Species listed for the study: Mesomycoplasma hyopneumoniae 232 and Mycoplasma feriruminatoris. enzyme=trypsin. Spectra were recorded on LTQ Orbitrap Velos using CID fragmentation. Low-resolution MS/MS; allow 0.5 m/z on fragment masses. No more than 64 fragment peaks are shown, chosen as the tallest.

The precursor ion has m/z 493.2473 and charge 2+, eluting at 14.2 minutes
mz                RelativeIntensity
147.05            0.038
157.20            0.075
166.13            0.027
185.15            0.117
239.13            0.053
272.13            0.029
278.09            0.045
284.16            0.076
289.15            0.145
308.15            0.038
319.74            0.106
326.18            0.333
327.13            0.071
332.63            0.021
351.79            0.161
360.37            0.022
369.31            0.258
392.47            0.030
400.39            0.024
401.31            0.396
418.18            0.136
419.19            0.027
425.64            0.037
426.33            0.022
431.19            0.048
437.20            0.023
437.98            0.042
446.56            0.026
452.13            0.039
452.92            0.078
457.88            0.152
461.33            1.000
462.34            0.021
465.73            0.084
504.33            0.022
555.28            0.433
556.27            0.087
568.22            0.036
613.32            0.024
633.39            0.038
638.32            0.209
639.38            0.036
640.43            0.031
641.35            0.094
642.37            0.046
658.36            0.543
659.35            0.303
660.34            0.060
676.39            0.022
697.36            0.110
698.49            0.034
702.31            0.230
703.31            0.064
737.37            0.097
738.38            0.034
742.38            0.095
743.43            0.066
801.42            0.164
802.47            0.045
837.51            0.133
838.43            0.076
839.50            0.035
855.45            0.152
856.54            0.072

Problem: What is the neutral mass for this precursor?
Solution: The calculation (m/z − 1.00728) × 2 returns 984.480 Da.

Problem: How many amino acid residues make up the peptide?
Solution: The peptide is 8 residues long.

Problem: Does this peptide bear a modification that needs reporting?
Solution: Yes, the peptide bears oxidation on M4.

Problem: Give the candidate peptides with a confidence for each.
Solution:
1) ALVM(ox)HENR (confidence 99%)

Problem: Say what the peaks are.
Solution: 185.15 b2; 272.13 y2-NH3; 284.16 b3; 289.15 y2; 351.79 y5++; 401.31 y6++; 418.18 y3; 419.19 y3 isotope; 431.19 b4; 457.88 y7++; 555.28 y4; 556.27 y4 isotope; 568.22 b5; 697.36 b6; 698.49 b6 isotope; 702.31 y5; 703.31 y5 isotope; 801.42 y6; 802.47 y6 isotope